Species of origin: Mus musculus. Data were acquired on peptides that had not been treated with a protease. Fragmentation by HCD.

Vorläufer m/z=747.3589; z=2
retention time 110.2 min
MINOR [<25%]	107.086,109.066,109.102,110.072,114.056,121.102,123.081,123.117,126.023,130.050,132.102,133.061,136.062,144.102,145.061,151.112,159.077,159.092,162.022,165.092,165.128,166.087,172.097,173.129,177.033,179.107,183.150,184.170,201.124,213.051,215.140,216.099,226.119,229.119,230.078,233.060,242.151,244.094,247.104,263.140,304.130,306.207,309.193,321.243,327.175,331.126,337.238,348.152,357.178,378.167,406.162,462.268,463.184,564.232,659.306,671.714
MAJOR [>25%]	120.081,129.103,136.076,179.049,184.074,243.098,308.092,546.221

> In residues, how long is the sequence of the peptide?
Residue count: 13.

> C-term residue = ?
N, asparagine.

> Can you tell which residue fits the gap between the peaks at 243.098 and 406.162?
The spacing of 163.064 matches tyrosine (Y), whose residue mass is 163.063.

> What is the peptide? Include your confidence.
(+42.01)-AEYGTLLQDLTNN
How sure: 99%
Lower-ranked matches: none

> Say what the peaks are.
133.06 -> y1 | 247.10 -> y2 | 348.15 -> y3 | 114.06 -> b1 | 243.10 -> b2 | 406.16 -> b3 | 463.18 -> b4 | 564.23 -> b5 | 230.08 -> y2-17 | 331.13 -> y3-17 | 546.22 -> b5-18 | 659.31 -> b6-18 | 378.17 -> a3 | 357.18 -> internal-LQD | 136.08 -> imm(Y)

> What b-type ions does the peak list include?
b1, b2, b3, b4 and b5.

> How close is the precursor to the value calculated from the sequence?
The theoretical m/z is 747.3596, which gives an error of -0.9 ppm.